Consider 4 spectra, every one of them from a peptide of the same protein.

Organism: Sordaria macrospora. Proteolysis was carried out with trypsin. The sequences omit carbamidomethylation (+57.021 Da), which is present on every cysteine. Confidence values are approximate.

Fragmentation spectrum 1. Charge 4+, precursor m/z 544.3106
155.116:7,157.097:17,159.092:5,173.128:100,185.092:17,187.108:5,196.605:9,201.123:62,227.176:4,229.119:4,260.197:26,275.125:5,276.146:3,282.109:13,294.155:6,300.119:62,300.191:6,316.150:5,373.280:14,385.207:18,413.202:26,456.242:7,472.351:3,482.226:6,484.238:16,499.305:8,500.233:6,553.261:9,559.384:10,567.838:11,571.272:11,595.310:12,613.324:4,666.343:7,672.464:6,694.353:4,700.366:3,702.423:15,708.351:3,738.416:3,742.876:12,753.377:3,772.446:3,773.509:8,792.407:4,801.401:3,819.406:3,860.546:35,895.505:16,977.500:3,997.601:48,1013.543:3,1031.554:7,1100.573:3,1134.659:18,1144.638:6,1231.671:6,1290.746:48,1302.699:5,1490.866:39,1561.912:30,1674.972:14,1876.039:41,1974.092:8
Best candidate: VTPSDLASLGVHHSTLSVLLK, 99%
Matched peaks: 260.197 [y2] | 373.280 [y3] | 472.351 [y4] | 559.384 [y5] | 672.464 [y6] | 773.509 [y7] | 860.546 [y8] | 997.601 [y9] | 499.305 [y9++] | 1134.659 [y10] | 567.838 [y10++] | 1290.746 [y12] | 702.423 [y13++] | 1490.866 [y14] | 1561.912 [y15] | 1674.972 [y16] | 895.505 [y17++] | 1974.092 [y19] | 201.123 [b2] | 385.207 [b4] | 500.233 [b5] | 613.324 [b6] | 772.446 [y15-H2O++] | 482.226 [b5-H2O] | 595.310 [b6-H2O] | 666.343 [b7-H2O] | 753.377 [b8-H2O] | 742.876 [b15-H2O++] | 173.128 [a2] | 157.097 [internal GV] | 185.092 [internal PS] | 187.108 [internal SV] | 227.176 [internal LL] | 229.119 [internal DL] | 275.125 [internal HH] | 282.109 [internal PSD-H2O] | 294.155 [internal GVH] | 300.119 [internal PSD] | 300.191 [internal LSV] | 316.150 [internal SDL] | 413.202 [internal PSDL] | 484.238 [internal PSDLA] | 571.272 [internal PSDLAS]

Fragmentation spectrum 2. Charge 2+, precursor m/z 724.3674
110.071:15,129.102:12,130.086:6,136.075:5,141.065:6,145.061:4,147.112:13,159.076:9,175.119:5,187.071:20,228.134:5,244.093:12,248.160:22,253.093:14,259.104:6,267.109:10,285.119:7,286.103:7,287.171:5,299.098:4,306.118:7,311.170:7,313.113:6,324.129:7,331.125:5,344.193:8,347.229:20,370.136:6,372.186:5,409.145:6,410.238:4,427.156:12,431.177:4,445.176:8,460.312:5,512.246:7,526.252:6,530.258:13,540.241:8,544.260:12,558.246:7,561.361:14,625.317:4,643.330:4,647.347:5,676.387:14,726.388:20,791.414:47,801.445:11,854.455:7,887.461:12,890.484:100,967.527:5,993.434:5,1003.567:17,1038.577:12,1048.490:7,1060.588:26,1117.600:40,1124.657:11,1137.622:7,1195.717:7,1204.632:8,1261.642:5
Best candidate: ADGSGGIVDDTIVTK, 99%
Matched peaks: 147.112 [y1] | 248.160 [y2] | 347.229 [y3] | 460.312 [y4] | 561.361 [y5] | 676.387 [y6] | 791.414 [y7] | 890.484 [y8] | 1003.567 [y9] | 1060.588 [y10] | 1117.600 [y11] | 1204.632 [y12] | 187.071 [b2] | 244.093 [b3] | 331.125 [b4] | 558.246 [b7] | 129.102 [y1-H2O] | 130.086 [y1-NH3] | 313.113 [b4-H2O] | 370.136 [b5-H2O] | 427.156 [b6-H2O] | 540.241 [b7-H2O] | 159.076 [a2] | 530.258 [a7] | 145.061 [internal GS] | 228.134 [internal GGI] | 259.104 [internal GSGG] | 431.177 [internal VDDT]

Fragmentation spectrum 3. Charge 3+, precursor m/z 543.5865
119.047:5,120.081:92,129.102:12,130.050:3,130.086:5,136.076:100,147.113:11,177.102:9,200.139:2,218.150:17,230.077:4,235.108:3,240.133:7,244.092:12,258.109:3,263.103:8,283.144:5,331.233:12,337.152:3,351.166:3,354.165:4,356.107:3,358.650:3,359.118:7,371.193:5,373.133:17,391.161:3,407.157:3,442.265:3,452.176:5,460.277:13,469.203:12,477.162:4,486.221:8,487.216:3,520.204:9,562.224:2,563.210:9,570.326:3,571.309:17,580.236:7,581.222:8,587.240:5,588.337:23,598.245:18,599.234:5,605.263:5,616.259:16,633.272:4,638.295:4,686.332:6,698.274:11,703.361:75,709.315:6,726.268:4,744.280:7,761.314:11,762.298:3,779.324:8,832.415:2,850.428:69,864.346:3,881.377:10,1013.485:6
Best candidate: EKDNEYFDQELAK, 99%
Matched peaks: 147.113 [y1] | 218.150 [y2] | 331.233 [y3] | 460.277 [y4] | 588.337 [y5] | 703.361 [y6] | 850.428 [y7] | 1013.485 [y8] | 487.216 [b4] | 616.259 [b5] | 779.324 [b6] | 129.102 [y1-H2O] | 130.086 [y1-NH3] | 200.139 [y2-H2O] | 442.265 [y4-H2O] | 570.326 [y5-H2O] | 571.309 [y5-NH3] | 686.332 [y6-NH3] | 832.415 [y7-H2O] | 240.133 [b2-H2O] | 469.203 [b4-H2O] | 235.108 [b4-H2O++] | 598.245 [b5-H2O] | 599.234 [b5-NH3] | 761.314 [b6-H2O] | 762.298 [b6-NH3] | 230.077 [internal DN] | 244.092 [internal NE] | 258.109 [internal QE] | 263.103 [internal FD] | 359.118 [internal DNE] | 371.193 [internal QEL] | 373.133 [internal DQE] | 391.161 [internal FDQ] | 407.157 [internal NEY] | 486.221 [internal DQEL] | 520.204 [internal FDQE] | 120.081 [immonium F] | 136.076 [immonium Y]

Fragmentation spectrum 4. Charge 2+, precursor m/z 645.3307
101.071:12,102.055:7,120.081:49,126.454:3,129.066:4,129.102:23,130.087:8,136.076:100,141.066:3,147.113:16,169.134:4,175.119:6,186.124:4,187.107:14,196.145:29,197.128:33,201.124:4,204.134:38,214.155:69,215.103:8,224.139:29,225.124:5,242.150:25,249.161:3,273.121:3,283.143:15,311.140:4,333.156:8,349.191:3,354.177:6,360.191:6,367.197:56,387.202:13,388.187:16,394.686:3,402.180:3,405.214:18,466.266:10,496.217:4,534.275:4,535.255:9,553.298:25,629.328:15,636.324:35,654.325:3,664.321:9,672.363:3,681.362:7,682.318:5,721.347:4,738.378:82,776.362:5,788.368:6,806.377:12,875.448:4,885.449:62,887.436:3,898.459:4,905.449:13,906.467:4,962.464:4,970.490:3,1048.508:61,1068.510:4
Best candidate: QLYFGQSVYGK, 99%
Matched peaks: 147.113 [y1] | 204.134 [y2] | 367.197 [y3] | 466.266 [y4] | 553.298 [y5] | 681.362 [y6] | 738.378 [y7] | 885.449 [y8] | 1048.508 [y9] | 242.150 [b2] | 405.214 [b3] | 129.102 [y1-H2O] | 130.087 [y1-NH3] | 186.124 [y2-H2O] | 187.107 [y2-NH3] | 721.347 [y7-NH3] | 224.139 [b2-H2O] | 225.124 [b2-NH3] | 387.202 [b3-H2O] | 388.187 [b3-NH3] | 534.275 [b4-H2O] | 535.255 [b4-NH3] | 806.377 [b7-H2O] | 905.449 [b8-H2O] | 1068.510 [b9-H2O] | 101.071 [a1] | 214.155 [a2] | 636.324 [precursor-H2O++] | 273.121 [internal GQS] | 283.143 [internal YF-CO] | 311.140 [internal YF] | 333.156 [internal FGQ] | 496.217 [internal YFGQ] | 120.081 [immonium F] | 136.076 [immonium Y]

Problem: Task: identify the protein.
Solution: Aminomethyltransferase (SMACR_04291, A0A8S9A1M3).

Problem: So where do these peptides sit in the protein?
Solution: VTPSDLASLGVHHSTLSVLLK (143-163), ADGSGGIVDDTIVTK (164-178), EKDNEYFDQELAK (194-206), QLYFGQSVYGK (248-258).

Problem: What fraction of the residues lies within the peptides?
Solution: The sequence coverage is 60 of 466 residues, equal to 13%.